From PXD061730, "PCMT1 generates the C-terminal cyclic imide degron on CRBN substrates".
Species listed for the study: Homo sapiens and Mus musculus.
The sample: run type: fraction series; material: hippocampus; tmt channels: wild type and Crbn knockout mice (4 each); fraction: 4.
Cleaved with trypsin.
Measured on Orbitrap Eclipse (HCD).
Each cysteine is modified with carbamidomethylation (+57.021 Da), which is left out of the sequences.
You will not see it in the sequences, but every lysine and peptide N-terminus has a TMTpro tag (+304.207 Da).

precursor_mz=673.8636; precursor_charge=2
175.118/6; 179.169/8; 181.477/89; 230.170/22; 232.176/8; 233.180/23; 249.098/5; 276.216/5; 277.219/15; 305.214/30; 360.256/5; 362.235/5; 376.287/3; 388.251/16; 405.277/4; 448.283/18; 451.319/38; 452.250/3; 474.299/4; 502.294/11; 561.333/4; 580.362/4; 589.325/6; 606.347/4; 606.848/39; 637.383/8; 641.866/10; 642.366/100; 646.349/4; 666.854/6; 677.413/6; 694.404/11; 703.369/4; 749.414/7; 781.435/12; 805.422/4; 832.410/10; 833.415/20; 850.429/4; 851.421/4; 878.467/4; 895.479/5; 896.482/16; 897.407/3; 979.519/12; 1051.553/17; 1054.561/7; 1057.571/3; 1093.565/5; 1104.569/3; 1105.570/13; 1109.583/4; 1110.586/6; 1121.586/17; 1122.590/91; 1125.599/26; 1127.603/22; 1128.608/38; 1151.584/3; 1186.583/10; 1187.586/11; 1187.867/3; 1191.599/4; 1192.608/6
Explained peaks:
| m/z | ion |
|---|---|
| 451.319 | y1 |
| 580.362 | y2 |
| 637.383 | y3 |
| 694.404 | y4 |
| 781.435 | y5 |
| 895.479 | y6 |
| 452.250 | b1 |
| 502.294 | b2-CH4SO |
| 589.325 | b3-CH4SO |
| 646.349 | b4-CH4SO |
| 703.369 | b5-CH4SO |
| 832.410 | b6-CH4SO |
| 641.866 | p-CH4SO++ |
| 305.214 | intact tag |
Ranking:
1. M(+15.99)NSGGEK, probability 0.90
Mods: oxidation on M1
Elemental formula: C43[13C]14H97N11[15N]4O19S
Theoretical neutral mass: 1345.7157 Da
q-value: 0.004
Protein's organism: Mus musculus
Precursor neutral mass: 1345.713 Da
Stretches of unproven order: none